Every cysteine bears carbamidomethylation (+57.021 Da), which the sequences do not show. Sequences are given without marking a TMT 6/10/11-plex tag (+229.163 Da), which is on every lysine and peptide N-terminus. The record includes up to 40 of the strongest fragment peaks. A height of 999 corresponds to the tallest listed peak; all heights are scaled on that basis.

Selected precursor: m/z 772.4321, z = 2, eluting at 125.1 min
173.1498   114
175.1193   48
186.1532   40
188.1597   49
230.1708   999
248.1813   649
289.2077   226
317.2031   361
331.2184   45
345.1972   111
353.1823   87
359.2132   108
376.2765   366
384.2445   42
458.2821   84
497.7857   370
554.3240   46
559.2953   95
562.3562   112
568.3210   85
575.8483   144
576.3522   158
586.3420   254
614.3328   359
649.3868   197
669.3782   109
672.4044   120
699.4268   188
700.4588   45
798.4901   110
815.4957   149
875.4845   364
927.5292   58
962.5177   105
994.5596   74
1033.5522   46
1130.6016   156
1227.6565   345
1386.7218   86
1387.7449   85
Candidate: SPPASPESWK
Match confidence: 99%
Monoisotopic mass: 1542.8448 Da; Error: +3.1 ppm; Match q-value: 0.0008; Protein's organism: Homo sapiens; Order not shown by the fragments: P6-E7
Annotated peaks:
230.1708 tag ion
289.2077 a_1+
317.2031 b_1+
353.1823 int PPAS
376.2765 y_1+
562.3562 y_2+
614.3328 y_9++
649.3868 y_3+
669.3782 b_5+
875.4845 y_5+
962.5177 y_6+
1033.5522 y_7+
1130.6016 y_8+
1227.6565 y_9+

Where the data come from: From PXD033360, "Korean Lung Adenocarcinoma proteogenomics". Biological source: Homo sapiens. Digestion enzyme: trypsin. The fragmentation method was HCD, and the measurements were made on Q Exactive.